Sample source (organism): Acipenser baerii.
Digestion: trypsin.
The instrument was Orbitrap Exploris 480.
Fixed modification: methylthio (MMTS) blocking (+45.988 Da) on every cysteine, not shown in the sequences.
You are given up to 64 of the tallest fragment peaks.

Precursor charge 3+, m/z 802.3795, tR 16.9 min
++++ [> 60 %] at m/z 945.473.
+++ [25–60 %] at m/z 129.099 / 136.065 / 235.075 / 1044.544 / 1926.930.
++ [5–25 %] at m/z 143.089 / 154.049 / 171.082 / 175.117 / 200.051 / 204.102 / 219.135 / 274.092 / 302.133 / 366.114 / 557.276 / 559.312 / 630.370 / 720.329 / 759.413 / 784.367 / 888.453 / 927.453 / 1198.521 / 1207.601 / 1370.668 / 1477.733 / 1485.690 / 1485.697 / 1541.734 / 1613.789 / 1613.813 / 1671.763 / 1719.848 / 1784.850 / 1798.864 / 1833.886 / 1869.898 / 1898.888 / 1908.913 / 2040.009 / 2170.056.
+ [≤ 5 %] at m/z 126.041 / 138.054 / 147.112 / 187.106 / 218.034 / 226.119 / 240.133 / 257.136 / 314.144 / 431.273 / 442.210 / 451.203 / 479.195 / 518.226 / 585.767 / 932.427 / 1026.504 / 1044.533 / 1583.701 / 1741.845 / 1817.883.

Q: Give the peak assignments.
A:
945.473 y8
235.075 b2
1926.930 y17
1044.544 y9
366.114 b3
1207.601 y10
175.117 y1
1370.668 y11
2040.009 y18
759.413 y6
630.370 y5
888.453 y7
1908.913 y17-H2O
1798.864 y15
1198.521 b11
1869.898 y16
927.453 y8-H2O
1613.789 y13
1485.697 y12
451.203 a4
431.273 y3
1741.845 y14
518.226 b10²⁺
479.195 b4
314.144 int(GAGQ)

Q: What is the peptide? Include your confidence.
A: SM(ox)MIGAGQKDYYVGEEAQQKR
Match probability: 0.98
Not ruled out: nothing close

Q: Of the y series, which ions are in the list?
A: y1, y3, y5, y6, y7, y8, y9, y10, y11, y12, y13, y14, y15, y16, y17 and y18.

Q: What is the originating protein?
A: Actin-85C-like (ACT6, A0AAD8G3F3, Acipenser oxyrinchus), residues 42 to 62 (shared; other genes: 1).

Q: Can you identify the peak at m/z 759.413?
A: The annotation at m/z 759.413 is y6, which stands for the last 6 residues (EAQQKR), charge 1+.